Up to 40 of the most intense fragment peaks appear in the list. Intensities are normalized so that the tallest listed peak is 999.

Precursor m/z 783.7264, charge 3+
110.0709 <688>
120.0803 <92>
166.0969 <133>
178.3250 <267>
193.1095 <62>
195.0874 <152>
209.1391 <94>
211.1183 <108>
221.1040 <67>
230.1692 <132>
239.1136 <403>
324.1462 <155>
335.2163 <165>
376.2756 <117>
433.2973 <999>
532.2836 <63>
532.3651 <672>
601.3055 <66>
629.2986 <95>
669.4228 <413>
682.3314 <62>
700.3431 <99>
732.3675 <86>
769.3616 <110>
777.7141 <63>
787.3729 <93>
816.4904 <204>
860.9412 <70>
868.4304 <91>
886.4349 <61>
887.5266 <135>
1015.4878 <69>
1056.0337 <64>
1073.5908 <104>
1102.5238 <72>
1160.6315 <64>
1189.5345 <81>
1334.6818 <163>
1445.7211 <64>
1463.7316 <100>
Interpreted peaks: 376.2756 y1 +K(+229.16), 433.2973 y2 +G, 532.3651 y3 +V, 669.4228 y4 +H, 335.2163 y4++, 816.4904 y5 +F, 887.5266 y6 +A, 1073.5908 y8 +GE, 1160.6315 y9 +S, 1334.6818 y11 +SS, 1463.7316 y12 +E, 732.3675 y12++, 860.9412 y15++ +ASV, 1056.0337 y19++, 239.1136 b2 +HT, 629.2986 b6, 700.3431 b7 +A, 787.3729 b8 +S, 886.4349 b9 +V, 1015.4878 b10 +E, 1102.5238 b11 +S, 1189.5345 b12 +S, 1445.7211 y12-H2O, 221.1040 b2-H2O, 682.3314 b7-H2O, 769.3616 b8-H2O, 868.4304 b9-H2O, 211.1183 a2, 601.3055 a6, 777.7141 precursor-H2O+++, 110.0709 imm H, 120.0803 imm F, 230.1692 cleaved tag
Top candidate: HTFSGVASVESSSGEAFHVGK(+229.16)
Estimated confidence: 0.99
Formula: C100[13C]4H158N27[15N]O34
Error: -1.1 ppm
Explained intensity: 86%
Species: Bos taurus
Order not shown by the fragments: H1-T2, F3-V6, G14-E15

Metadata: The material is from Homo sapiens. Sample details: material: cultured cells. Protease: trypsin. Spectra were recorded on Orbitrap Fusion Lumos using HCD fragmentation.